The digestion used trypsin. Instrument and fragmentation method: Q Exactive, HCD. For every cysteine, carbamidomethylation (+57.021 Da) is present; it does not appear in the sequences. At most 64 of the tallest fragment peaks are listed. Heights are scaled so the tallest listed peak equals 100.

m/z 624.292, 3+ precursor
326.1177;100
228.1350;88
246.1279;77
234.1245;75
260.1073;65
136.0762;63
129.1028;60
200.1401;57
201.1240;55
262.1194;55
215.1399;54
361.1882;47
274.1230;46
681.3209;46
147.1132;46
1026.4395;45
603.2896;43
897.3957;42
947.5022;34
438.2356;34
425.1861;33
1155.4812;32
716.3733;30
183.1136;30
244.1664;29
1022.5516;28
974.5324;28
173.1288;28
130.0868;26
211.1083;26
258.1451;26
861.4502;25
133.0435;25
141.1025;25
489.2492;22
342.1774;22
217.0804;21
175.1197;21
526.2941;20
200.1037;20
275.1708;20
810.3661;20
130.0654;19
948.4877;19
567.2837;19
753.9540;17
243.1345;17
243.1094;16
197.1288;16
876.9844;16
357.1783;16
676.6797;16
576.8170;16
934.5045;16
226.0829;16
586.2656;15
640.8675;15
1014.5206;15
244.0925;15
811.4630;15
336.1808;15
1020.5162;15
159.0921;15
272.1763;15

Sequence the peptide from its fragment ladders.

At charge 3+, a precursor m/z of 624.292 gives a neutral mass of 1869.854 Da.

y ions, from the C-terminus, starting at water plus a proton (19.018):
y1 147.1132: +128.0954 = K
y2 275.1708: +128.0576 = Q
y3 438.2356: +163.0648 = Y
y4 567.2837: +129.0481 = E
y5 681.3209: +114.0372 = N
y6 810.3661: +129.0452 = E
y7 897.3957: +87.0296 = S
y8 1026.4395: +129.0438 = E
y9 1155.4812: +129.0417 = E
The gap from the last y ion to the whole peptide (MH+) is 715.38, which corresponds to a gap that this step does not resolve

Stepping through the b ions from the N-terminus, beginning from a proton (1.007):
b2 262.1194: +261.1121 = possibly F + N
b3 361.1882: +99.0688 = V
b4 489.2492: +128.0610 = Q
b5 603.2896: +114.0404 = N
b6 716.3733: +113.0837 = L/I

Partial sequence: {261.1121}VQNLEESENEYQK. L is written for L/I.

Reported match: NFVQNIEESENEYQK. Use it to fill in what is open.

NF accounts for the 261.1121 gap (calc. 261.111).
Whole peptide: calculated 1869.838 Da, measured 1869.854.

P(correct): 0.99
What each peak is: y1 = 147.1132; y2 = 275.1708; y3 = 438.2356; y4 = 567.2837; y5 = 681.3209; y6 = 810.3661; y7 = 897.3957; y8 = 1026.4395; y9 = 1155.4812; b2 = 262.1194; b3 = 361.1882; b4 = 489.2492; b5 = 603.2896; b6 = 716.3733; y1-H2O = 129.1028; y1-NH3 = 130.0868; y2-NH3 = 258.1451; y3-NH3 2+ = 211.1083; b5-NH3 = 586.2656; a2 = 234.1245; internal-VQN = 342.1774; internal-NIE = 357.1783; imm(Y) = 136.0762